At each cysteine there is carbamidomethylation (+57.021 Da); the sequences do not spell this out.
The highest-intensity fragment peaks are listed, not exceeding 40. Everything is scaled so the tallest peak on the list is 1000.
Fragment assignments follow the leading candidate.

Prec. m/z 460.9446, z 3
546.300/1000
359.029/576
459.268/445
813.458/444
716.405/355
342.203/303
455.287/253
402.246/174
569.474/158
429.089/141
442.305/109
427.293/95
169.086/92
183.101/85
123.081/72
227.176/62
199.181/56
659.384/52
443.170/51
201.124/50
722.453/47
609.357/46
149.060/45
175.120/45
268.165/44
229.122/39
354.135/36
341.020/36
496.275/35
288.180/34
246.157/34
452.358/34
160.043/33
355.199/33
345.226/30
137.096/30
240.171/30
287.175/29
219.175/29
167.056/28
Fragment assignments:
175.12: y1 +R
246.16: y2 +A
345.23: y3 +V
402.25: y4 +G
459.27: y5 +G
546.30: y6 +S
659.38: y7 +I
716.41: y8 +G
813.46: y9 +P
227.18: b2 +IL
342.20: b3 +D
455.29: b4 +I
722.45: b7 +LPG
199.18: a2
427.29: a4
201.12: internal IS
268.17: internal LPG
355.20: internal PGIS
Sequence: ILDILPGISGGVAR [99%]
Mods: none
Theoretical neutral mass: 1379.8136 Da
Mass error: -1.2 ppm
Bonds covered: 12 of 13
Measured neutral mass: 1379.812 Da

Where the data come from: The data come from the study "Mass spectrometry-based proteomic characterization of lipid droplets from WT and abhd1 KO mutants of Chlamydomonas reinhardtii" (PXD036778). The sample derives from Chlamydomonas reinhardtii. Lipid droplets were isolated from nitrogen-starved Chlamydomonas reinhardtii wild type and two abhd1 insertional knockout mutants. Label-free proteomics compares the LD protein composition between the mutants and wild type, with three replicates each. Recorded for this sample: material: isolated lipid droplets; treatment: nitrogen starvation; genotype: abhd1-2 knockout. enzyme=trypsin. Instrument of acquisition: Q Exactive HF.